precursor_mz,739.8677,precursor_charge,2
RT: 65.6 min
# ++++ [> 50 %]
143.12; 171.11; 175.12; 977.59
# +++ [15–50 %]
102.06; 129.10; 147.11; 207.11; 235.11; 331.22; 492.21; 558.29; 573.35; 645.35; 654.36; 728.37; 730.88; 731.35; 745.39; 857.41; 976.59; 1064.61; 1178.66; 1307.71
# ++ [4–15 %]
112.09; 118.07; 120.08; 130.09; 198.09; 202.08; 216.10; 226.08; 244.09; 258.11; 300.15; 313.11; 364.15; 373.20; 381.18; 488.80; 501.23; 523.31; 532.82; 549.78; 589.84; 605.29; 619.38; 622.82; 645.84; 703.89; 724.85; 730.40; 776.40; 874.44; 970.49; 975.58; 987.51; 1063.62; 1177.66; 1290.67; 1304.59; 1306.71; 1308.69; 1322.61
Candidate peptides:
* SFEQIEGDIERR (99%)
PTMs: none
Theoretical neutral mass: 1477.7161 Da
Intensity explained: 37%
Bonds covered: 8 of 11
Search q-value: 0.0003
Protein match: Uncharacterized protein (AXG93_1052s1320, A0A176VU33)
Residues: 221-232
Protein's organism: Marchantia polymorpha
Precursor neutral mass: 1477.721 Da
Order not shown by the fragments: S1-F2, G7-D8, I9-E10
Fragment assignments:
102.06,immonium E
112.09,immonium R-NH3
120.08,immonium F
175.12,y1
207.11,a2
235.11,b2
331.22,y2
364.15,b3
373.20,y6++
492.21,b4
549.78,y9-NH3++
558.29,y9++
573.35,y4
605.29,b5
622.82,y10++
728.37,y6-NH3
731.35,prec-NH3++
745.39,y6
857.41,y7-NH3
874.44,y7
970.49,y8-NH3
987.51,y8

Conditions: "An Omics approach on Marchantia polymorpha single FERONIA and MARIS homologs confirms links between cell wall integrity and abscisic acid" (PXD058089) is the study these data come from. The sample derives from Marchantia polymorpha. Recorded for this sample: run type: fraction series; material: thallus with rhizoids; pooled conditions: Tak-1, Tak-2, Mpfer-1, Mpmri-1; extract: strong cation exchange fractionation; fraction: SCX fraction 8. The peptides result from digestion with trypsin. The spectra come from Q Exactive Plus, and fragmentation was by HCD.